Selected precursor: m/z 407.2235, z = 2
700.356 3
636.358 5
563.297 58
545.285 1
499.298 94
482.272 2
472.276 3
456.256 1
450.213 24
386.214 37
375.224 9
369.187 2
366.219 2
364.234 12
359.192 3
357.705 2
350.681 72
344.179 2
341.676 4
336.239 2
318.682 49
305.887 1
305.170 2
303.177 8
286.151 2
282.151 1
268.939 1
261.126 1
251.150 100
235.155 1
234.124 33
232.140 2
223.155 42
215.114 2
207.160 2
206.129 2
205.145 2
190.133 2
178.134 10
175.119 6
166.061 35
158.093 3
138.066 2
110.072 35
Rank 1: LHIM(ox)AGR [0.99]
Modifications: oxidation on M4
Intensity explained: 83%
Backbone bonds with an ion: 6 of 6
Order not shown by the fragments: none
Annotated peaks: b_2 at 251.15; y_5-CH4SO at 499.30; y_6^2 at 350.68; y_5 at 563.30; y_6-CH4SO^2 at 318.68; a_2 at 223.16; y_4-CH4SO at 386.21; imm H at 110.07; y_4 at 450.21; b_3 at 364.23; parent-CH4SO^2 at 375.22; y_3 at 303.18; y_1 at 175.12; y_6-CH4SO at 636.36; y_6 at 700.36; y_1-NH3 at 158.09; a_3 at 336.24; y_3-NH3 at 286.15; y_2 at 232.14; y_2-NH3 at 215.11; y_5^2 at 282.15; int. IM(ox) at 261.13

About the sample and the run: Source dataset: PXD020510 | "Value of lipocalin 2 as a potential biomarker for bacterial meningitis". Organism(s): Homo sapiens. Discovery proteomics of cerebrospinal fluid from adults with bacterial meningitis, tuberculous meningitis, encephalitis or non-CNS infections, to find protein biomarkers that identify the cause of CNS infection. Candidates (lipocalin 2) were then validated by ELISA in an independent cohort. The sample: material: cerebrospinal fluid. enzyme=trypsin. Run on Q Exactive HF.